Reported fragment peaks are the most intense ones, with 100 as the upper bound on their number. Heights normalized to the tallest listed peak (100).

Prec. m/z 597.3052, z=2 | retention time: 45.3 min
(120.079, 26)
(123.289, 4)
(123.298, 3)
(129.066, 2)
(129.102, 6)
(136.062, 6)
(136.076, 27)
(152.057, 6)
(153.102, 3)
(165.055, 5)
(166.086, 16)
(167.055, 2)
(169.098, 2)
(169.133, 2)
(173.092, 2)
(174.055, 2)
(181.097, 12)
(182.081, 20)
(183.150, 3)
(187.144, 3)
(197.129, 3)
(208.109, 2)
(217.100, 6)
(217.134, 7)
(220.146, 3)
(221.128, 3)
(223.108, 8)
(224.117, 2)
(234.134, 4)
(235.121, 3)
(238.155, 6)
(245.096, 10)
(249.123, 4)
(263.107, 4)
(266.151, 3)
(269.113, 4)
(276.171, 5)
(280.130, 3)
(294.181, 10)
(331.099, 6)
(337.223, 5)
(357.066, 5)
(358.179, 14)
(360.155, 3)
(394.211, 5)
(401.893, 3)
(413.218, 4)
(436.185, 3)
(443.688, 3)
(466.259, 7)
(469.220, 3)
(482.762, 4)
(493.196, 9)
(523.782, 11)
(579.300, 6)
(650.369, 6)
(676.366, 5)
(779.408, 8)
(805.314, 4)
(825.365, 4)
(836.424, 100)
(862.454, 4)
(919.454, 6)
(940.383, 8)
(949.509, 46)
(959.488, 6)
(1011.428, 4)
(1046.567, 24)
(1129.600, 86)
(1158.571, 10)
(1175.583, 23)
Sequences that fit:
1. M[+15.9949]PLGERITGGF - 99%
Modified residues: oxidation on M1; Molecular formula: C52H84N14O16S; Bond coverage: 8 of 10; From protein: PC-esterase domain-containing protein 1A (PCED1A, Q9H1Q7); Neutral mass: 1192.596 Da; Order not fixed by the main ion series: R6-T8
Ions assigned:
m/z 836.42: y8
m/z 949.51: y9
m/z 120.08: immonium F
m/z 1046.57: y10
m/z 166.09: y1
m/z 358.18: b3
m/z 181.10: b2-CH4SO
m/z 523.78: y10^2+
m/z 294.18: b3-CH4SO
m/z 245.10: b2
m/z 223.11: y2
m/z 779.41: y7
m/z 466.26: y9-H2O^2+
m/z 650.37: y6
m/z 217.10: a2
m/z 280.13: y3

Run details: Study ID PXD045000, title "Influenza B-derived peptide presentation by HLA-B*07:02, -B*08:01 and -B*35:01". Species sampled: Homo sapiens. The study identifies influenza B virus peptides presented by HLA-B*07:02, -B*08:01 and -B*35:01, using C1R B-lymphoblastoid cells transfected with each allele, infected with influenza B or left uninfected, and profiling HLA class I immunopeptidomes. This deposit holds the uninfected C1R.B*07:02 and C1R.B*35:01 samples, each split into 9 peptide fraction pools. Note that the peptides were measured with no protease digestion. The peptides were measured on Q Exactive.